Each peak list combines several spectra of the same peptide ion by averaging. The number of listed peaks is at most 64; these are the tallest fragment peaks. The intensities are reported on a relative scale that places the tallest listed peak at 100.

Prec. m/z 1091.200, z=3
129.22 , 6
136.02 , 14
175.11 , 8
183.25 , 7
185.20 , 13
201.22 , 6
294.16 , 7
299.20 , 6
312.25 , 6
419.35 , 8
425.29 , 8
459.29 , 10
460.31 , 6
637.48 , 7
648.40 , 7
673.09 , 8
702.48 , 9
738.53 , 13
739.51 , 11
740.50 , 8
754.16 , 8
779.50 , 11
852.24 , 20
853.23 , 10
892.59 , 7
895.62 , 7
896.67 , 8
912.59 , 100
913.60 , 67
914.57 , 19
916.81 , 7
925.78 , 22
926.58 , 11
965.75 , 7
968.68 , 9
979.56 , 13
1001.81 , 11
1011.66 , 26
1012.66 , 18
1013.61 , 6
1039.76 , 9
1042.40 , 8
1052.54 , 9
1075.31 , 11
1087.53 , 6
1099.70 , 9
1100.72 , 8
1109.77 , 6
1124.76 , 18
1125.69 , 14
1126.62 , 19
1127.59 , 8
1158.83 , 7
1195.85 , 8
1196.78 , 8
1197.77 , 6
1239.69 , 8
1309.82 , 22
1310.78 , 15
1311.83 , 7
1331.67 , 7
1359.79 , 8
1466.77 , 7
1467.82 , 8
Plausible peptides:
1) FPGGGTMFPHGADAYIDDINALVPLNEGNIR: 90%
Modifications: none
Elemental formula: C146H219N39O45S
Explained intensity: 50%
Bonds covered: 13 of 30
Annotated peaks:
- 912.59: y8
- 913.60: y8 13C
- 1011.66: y9
- 1309.82: y12
- 925.78: b18^2
- 1012.66: y9 13C
- 1124.76: y10
- 1310.78: y12 13C
- 1125.69: y10 13C
- 136.02: imm Y
- 459.29: y4
- 702.48: y6
- 1195.85: y11
- 754.16: b15^2
- 175.11: y1
- 1042.40: y30^3
- 1196.78: y11 13C
- 892.59: b9
- 648.40: b7
- 895.62: y8-NH3

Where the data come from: The sample under study is from Zea mays. Fragmentation | HCD. Low-resolution MS/MS; allow 0.5 m/z on fragment masses.